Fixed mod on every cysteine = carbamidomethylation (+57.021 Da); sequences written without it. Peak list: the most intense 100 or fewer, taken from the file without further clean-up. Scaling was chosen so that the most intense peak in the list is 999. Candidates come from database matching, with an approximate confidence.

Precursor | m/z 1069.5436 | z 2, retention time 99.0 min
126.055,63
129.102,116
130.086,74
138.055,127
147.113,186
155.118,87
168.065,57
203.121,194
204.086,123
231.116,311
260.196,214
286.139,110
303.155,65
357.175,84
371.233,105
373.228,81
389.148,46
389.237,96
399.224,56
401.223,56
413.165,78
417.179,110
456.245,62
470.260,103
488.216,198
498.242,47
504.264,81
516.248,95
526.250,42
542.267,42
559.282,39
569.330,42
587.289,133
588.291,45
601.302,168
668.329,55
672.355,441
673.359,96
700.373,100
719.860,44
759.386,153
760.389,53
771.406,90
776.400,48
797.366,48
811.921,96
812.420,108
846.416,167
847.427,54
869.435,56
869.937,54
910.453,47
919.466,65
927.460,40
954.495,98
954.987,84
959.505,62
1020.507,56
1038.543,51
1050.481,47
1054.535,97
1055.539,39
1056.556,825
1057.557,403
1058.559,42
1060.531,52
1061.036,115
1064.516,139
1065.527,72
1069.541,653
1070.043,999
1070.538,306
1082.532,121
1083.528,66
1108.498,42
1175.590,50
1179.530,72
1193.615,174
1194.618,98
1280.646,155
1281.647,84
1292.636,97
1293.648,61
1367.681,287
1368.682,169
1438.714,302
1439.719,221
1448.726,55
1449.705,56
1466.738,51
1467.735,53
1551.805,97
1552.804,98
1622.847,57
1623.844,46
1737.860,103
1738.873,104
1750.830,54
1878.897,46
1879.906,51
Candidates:
#1 VMAVDALASSHPLSSPADEIK (very strong)
PTMs: none
Molecular formula: C92H152N24O32S
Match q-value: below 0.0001
From protein: Aminopeptidase N (Anpep, P97449)
Location: 442-462
Measured neutral mass: 2137.073 Da
Order taken from the database: V1-M2, A3-V4, P16-A17
Identified fragments:
| m/z | ion |
|---|---|
| 129.10 | y1-H2O |
| 130.09 | y1-NH3 |
| 147.11 | y1 |
| 203.12 | a2 |
| 231.12 | b2 |
| 260.20 | y2 |
| 286.14 | AVD internal |
| 357.18 | AVDA internal |
| 371.23 | y3-H2O |
| 373.23 | a4 |
| 389.24 | y3 |
| 399.22 | VDAL internal |
| 401.22 | b4 |
| 413.17 | PADE internal |
| 417.18 | MAVD internal |
| 498.24 | b5-H2O |
| 504.26 | y4 |
| 516.25 | b5 |
| 526.25 | PADEI internal |
| 587.29 | b6 |
| 588.29 | b6 iso1 |
| 672.36 | y6 |
| 673.36 | y6 iso1 |
| 700.37 | b7 |
| 719.86 | y14++ |
| 759.39 | y7 |
| 760.39 | y7 iso1 |
| 771.41 | b8 |
| 776.40 | y15++ |
| 811.92 | y16++ |
| 812.42 | y16++ iso1 |
| 846.42 | y8 |
| 847.43 | y8 iso1 |
| 869.44 | y17++ |
| 869.94 | y17++ iso1 |
| 910.45 | y18-NH3++ |
| 927.46 | b10-H2O |
| 954.50 | y19++ |
| 959.51 | y9 |
| 1038.54 | y10-H2O |
| 1054.54 | a11 |
| 1055.54 | a11 iso1 |
| 1056.56 | y10 |
| 1057.56 | y10 iso1 |
| 1058.56 | y10 iso2 |
| 1060.53 | prec-H2O++ |
| 1061.04 | prec-NH3++ |
| 1064.52 | b11-H2O |
| 1065.53 | b11-H2O iso1 |
| 1069.54 | prec++ |
| 1070.04 | prec++ iso1 |
| 1070.54 | prec++ iso2 |
| 1082.53 | b11 |
| 1083.53 | b11 iso1 |
| 1175.59 | y11-H2O |
| 1193.62 | y11 |
| 1194.62 | y11 iso1 |
| 1280.65 | y12 |
| 1281.65 | y12 iso1 |
| 1367.68 | y13 |
| 1368.68 | y13 iso1 |
| 1438.71 | y14 |
| 1439.72 | y14 iso1 |
| 1448.73 | b15-H2O |
| 1466.74 | b15 |
| 1467.74 | b15 iso1 |
| 1551.81 | y15 |
| 1552.80 | y15 iso1 |
| 1622.85 | y16 |
| 1623.84 | y16 iso1 |
| 1737.86 | y17 |
| 1738.87 | y17 iso1 |
| 1878.90 | b19 |
| 1879.91 | b19 iso1 |

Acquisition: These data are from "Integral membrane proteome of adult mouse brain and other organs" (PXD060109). This sample is of Mus musculus origin. Conditions of this sample: genotype: wild type; material: intestine; extract: integral membrane fraction (carbonate-extracted); time: adult. Digestion of the proteins employed trypsin.